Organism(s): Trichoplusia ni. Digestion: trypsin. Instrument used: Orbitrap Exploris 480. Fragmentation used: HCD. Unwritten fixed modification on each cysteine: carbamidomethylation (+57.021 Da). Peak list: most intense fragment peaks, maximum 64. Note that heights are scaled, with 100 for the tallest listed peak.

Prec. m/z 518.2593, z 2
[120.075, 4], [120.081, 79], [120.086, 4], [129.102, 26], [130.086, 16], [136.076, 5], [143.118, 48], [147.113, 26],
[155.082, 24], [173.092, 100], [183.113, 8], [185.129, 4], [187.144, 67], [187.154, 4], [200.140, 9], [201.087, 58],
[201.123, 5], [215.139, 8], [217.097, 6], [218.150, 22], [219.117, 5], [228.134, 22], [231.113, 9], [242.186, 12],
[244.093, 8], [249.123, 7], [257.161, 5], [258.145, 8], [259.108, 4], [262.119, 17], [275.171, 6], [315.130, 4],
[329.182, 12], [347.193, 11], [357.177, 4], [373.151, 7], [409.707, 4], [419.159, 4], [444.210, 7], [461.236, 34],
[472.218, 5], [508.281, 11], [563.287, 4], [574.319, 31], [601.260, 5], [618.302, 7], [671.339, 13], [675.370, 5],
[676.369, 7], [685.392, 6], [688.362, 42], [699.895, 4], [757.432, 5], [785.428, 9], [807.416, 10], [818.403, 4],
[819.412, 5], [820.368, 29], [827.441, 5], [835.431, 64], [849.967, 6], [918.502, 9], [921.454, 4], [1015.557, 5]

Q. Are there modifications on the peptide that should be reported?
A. No modifications to list.

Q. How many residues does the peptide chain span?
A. 9 residues long.

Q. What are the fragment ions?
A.
120.081 immonium F
129.102 y1-H2O+
130.086 y1-NH3+
147.113 y1+
173.092 a2+
200.140 y2-H2O+
201.087 b2+
201.123 y2-NH3+
218.150 y2+
228.134 int NL
244.093 int NE
262.119 int FN
315.130 int NEA
329.182 y3-H2O+
347.193 y3+
357.177 int LNE
409.707 y7-NH3++
444.210 y4-NH3+
461.236 y4+
574.319 y5+
671.339 y6-NH3+
688.362 y6+
818.403 y7-NH3+
819.412 y7-NH3+ 13C
835.431 y7+

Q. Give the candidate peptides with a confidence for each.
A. AEFNLNEAK, probability 0.99

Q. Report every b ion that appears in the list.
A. b2.

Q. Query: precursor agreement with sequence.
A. The m/z calculates to 518.2589, so the error is +0.7 ppm.

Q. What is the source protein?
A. Rho-associated protein kinase let-502 (LOC113493196, A0A7E5VF05), residues 507 to 515.

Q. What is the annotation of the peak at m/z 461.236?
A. That's y4+ at m/z 461.236, in other words the last 4 residues (NEAK), charge 1+.